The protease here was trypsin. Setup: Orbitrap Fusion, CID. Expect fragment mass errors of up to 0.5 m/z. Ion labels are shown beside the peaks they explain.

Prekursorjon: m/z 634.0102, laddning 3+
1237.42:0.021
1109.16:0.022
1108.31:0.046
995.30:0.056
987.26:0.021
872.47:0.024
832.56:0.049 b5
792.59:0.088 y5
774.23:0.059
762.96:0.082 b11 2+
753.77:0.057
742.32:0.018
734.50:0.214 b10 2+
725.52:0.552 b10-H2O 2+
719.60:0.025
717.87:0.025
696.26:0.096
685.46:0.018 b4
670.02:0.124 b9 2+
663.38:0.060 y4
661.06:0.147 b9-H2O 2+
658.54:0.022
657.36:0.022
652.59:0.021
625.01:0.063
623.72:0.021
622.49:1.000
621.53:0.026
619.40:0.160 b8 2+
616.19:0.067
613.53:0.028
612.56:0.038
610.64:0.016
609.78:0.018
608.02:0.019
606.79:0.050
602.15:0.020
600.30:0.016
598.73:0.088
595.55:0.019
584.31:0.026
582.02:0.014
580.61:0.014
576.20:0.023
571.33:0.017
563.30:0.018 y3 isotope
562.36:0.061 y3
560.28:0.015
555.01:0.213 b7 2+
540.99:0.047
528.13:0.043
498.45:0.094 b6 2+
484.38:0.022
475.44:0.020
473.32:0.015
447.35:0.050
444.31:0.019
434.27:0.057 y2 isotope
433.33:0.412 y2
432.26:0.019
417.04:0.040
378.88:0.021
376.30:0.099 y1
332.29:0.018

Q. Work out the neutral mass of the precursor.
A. 1899.009 Da, which is the difference m/z − 1.00728 multiplied by 3.

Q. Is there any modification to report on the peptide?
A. Yes, the following: a TMT 6/10/11-plex tag on the N-terminus, oxidation on M5 and a TMT 6/10/11-plex tag on K12.

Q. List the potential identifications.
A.
1) (tmt)-DLLNM(ox)YIETEGK(tmt) [0.99]

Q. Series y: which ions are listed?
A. y1, y2, y3, y4 and y5.